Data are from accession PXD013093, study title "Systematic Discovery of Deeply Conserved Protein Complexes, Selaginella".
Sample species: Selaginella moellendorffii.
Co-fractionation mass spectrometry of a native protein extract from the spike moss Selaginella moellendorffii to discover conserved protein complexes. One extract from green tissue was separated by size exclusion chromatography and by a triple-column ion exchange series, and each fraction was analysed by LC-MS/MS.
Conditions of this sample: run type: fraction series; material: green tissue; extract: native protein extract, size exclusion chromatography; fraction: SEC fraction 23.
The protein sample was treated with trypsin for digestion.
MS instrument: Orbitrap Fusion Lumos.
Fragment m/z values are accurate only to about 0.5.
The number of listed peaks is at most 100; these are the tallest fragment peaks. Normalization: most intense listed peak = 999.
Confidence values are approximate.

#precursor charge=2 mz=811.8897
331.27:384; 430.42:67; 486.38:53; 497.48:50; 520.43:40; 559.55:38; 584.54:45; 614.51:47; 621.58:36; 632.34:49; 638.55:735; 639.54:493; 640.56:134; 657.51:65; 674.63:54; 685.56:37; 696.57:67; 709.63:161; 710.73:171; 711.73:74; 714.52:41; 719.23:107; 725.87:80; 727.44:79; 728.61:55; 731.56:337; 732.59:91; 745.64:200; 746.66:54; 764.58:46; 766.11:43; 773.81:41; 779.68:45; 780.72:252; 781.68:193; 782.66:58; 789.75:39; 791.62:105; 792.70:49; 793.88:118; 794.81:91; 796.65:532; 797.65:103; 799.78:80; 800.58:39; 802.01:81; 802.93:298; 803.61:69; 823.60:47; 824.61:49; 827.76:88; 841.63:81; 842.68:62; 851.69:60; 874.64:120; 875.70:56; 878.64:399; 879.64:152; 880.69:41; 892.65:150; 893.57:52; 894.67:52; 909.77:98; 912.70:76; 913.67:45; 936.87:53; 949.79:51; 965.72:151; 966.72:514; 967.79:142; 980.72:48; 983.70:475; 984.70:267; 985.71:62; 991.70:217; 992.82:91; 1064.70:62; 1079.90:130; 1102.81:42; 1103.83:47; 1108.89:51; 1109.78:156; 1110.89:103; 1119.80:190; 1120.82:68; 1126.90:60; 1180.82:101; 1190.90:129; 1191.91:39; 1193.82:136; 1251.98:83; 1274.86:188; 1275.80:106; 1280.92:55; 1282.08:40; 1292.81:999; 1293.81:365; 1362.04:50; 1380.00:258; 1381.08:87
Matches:
1. MATEAQLFGDEVPSK: 99%
PTMs: none | Chemical formula: C70H111N17O25S | Monoisotopic mass: 1621.7658 Da | Precursor error: -0.6 ppm | Share of listed intensity explained: 40% | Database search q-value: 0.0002 | Measured neutral mass: 1621.765 Da
Peak annotations: y3 at 331.27, y4 at 430.42, b5-H2O at 486.38, y5 at 559.55, b6-H2O at 614.51, y6-NH3 at 657.51, y6 at 674.63, y7-NH3 at 714.52, b7-H2O at 727.44, y7 at 731.56, y7 isotope at 732.59, b7 at 745.64, prec-H2O++ at 802.93, b8-H2O at 874.64, y8 at 878.64, y8 isotope at 879.64, b8 at 892.65, b8 isotope at 893.57, b9 at 949.79, y9 at 991.70, y9 isotope at 992.82, b10 at 1064.70, y10-NH3 at 1102.81, y10 at 1119.80, y10 isotope at 1120.82, y11 at 1190.90, y11 isotope at 1191.91, b11 at 1193.82, b12-H2O at 1274.86, b12-H2O isotope at 1275.80, b12 at 1292.81, b12 isotope at 1293.81